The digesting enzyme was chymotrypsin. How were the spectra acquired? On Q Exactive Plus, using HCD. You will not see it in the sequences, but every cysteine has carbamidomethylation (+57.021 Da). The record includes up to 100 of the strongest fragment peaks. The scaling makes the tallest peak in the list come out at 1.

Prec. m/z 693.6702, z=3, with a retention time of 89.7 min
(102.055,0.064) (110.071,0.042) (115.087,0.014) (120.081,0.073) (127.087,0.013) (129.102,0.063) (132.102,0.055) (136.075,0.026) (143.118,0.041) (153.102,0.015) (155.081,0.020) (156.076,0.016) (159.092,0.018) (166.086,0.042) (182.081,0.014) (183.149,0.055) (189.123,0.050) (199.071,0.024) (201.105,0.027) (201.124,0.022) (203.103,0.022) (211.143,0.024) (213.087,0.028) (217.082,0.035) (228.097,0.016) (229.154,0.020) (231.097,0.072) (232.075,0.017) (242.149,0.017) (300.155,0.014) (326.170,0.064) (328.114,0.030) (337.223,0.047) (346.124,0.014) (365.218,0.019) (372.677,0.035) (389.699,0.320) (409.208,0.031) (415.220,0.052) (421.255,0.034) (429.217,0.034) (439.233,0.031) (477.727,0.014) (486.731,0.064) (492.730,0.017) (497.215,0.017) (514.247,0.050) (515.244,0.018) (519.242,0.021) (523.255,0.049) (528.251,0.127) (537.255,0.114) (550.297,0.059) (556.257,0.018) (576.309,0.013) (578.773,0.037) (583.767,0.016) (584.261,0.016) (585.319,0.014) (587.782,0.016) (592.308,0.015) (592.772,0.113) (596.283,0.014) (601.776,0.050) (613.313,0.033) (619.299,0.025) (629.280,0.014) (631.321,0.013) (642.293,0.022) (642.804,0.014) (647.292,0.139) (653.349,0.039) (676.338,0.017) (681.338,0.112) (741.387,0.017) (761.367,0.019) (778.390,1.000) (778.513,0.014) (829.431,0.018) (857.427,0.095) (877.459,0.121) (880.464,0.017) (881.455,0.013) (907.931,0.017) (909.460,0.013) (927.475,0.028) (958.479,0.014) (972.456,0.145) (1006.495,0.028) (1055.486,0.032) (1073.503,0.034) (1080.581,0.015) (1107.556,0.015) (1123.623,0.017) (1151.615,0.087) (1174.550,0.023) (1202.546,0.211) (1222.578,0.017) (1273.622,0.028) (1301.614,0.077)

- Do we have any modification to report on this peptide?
  No, there is none to report.

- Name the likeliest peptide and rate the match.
  ACTRGTPLDTEVPMERVF [very strong]

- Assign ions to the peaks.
  y1 (166.086); y3 (421.255); y4 (550.297); y5 (681.338); y6 (778.390); y6^2 (389.699); y7 (877.459); y7^2 (439.233); y8 (1006.495); y9 (1107.556); y10 (1222.578); b2 (232.075); b6 (647.292); b7^2 (372.677); b8 (857.427); b8^2 (429.217); b9 (972.456); b9^2 (486.731); b10 (1073.503); b10^2 (537.255); b11 (1202.546); b11^2 (601.776); b12 (1301.614); b16^2 (907.931); y6-NH3 (761.367); b6-H2O (629.280); b9-H2O^2 (477.727); b10-H2O (1055.486); b10-H2O^2 (528.251); b11-H2O^2 (592.772); b12-NH3^2 (642.804); a6 (619.299); a8 (829.431); a11 (1174.550); a12 (1273.622); int. PL-CO (183.149); int. DT-H2O (199.071); int. TE-CO (203.103); int. PL (211.143); int. TE-H2O (213.087); int. DT (217.082); int. TE (231.097); int. PLD (326.170); int. DTE-H2O (328.114); int. DTE (346.124); int. PMER (514.247); int. PLDTE (556.257); int. PMERV (613.313); E immonium (102.055); F immonium (120.081)

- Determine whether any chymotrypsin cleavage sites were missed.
  Number missed: 1, directly after L8.

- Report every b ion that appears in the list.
  b2, b6, b7, b8, b9, b10, b11, b12 and b16.

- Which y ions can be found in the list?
  y1, y3, y4, y5, y6, y7, y8, y9 and y10.